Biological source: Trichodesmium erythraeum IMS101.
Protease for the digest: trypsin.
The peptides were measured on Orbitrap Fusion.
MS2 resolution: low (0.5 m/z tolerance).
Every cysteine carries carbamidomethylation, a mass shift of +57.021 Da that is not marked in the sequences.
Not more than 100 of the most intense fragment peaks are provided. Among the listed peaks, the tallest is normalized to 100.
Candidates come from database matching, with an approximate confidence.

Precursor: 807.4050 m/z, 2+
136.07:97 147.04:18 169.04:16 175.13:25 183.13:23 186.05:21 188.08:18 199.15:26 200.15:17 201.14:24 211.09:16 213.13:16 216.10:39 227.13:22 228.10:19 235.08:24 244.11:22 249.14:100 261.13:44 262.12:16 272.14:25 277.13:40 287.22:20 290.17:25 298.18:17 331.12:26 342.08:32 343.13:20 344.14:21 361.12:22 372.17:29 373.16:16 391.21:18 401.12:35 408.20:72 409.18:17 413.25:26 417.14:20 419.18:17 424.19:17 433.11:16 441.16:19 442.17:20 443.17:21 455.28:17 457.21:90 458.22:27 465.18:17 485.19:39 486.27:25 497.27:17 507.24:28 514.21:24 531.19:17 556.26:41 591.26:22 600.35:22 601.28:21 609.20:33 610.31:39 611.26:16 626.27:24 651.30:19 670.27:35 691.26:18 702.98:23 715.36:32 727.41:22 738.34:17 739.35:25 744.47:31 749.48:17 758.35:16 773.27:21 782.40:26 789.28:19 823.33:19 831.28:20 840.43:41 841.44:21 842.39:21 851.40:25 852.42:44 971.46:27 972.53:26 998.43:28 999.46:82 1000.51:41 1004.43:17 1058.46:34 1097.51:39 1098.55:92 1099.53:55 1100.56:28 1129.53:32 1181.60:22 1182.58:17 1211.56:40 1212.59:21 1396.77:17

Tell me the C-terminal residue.
Lysine, symbol K.

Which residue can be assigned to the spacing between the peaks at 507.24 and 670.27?
Gap: 163.03 | Match: tyrosine (Y) | Residue mass: 163.06

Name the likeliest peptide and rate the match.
{"[-17.0265]-QPYIASMGIYVFNK": "very strong, 99%"}

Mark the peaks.
* 147.04 = y(1)+
* 261.13 = y(2)+
* 408.20 = y(3)+
* 507.24 = y(4)+
* 670.27 = y(5)+
* 840.43 = y(7)+
* 971.46 = y(8)+
* 1058.46 = y(9)+
* 1129.53 = y(10)+
* 372.17 = b(3)+
* 485.19 = b(4)+
* 556.26 = b(5)+
* 831.28 = b(8)+
* 244.11 = y(2)-NH3+
* 391.21 = y(3)-NH3+
* 626.27 = b(6)-NH3+
* 344.14 = a(3)+
* 457.21 = a(4)+
* 136.07 = imm. Y
* 409.18 = y(3)+ isotope
* 841.44 = y(7)+ isotope

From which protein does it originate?
Glucose-1-phosphate adenylyltransferase (Tery_4395, Q10WJ1), residues 204 to 217.